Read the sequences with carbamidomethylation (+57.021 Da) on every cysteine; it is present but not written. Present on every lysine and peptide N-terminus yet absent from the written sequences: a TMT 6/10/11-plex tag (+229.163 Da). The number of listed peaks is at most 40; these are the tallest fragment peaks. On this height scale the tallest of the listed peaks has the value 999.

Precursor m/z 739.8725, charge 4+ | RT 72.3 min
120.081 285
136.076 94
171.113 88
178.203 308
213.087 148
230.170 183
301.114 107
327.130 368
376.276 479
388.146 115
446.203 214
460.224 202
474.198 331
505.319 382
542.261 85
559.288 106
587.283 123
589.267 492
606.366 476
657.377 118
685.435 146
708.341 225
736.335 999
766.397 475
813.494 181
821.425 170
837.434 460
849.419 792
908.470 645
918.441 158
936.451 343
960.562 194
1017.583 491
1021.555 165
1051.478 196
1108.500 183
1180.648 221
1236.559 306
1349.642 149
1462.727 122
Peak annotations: b4 736.335, b5 849.419, y6 908.470, b3 589.267, y1 376.276, y3 606.366, y4 766.397, y5 837.434, y2 505.319, internal PDN 327.130, b6 936.451, internal PDNF 474.198, b9 1236.559, Imm-F 120.081, a4 708.341, b2 460.224, b7 1051.478, b8 1108.500, tag ion 230.170, a5 821.425, y7 1021.555, b6-H2O 918.441, b10 1349.642, internal PD 213.087, internal PDNFI 587.283, b11 1462.727, internal SN(deam)GQ 388.146, internal N(deam)GQ 301.114
Assignment: DDEFLSN(deam)GQLLPDNFIAACTEK
Match probability: 99%
Mods: deamidation on N7
Elemental formula: C124[13C]8H204N28[15N]2O44S
Matched intensity: 80%
Cleavages seen: 17 of 21
Source protein: S-formylglutathione hydrolase (Esd, Q9R0P3)
Species: Mus musculus

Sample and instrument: Species: Mus musculus. Study of how liver-specific loss of the biotin ligase Hlcs, which removes all biotin-dependent carboxylation, changes the liver proteome. Livers of 24 h fasted Hlcs floxed mice injected with eGFP (control) or iCre virus were pooled in one TMT 10-plex set and fractionated into 24 fractions. The sample: run type: fraction series; material: liver; genotype: Hlcs floxed; time: 24 h fasted; tmt mix: eGFP-injected control and iCre-injected Hlcs liver knockout; fraction: 15. The protease used was trypsin. The mass spectrometer used was Orbitrap Fusion Lumos, with HCD as the fragmentation method.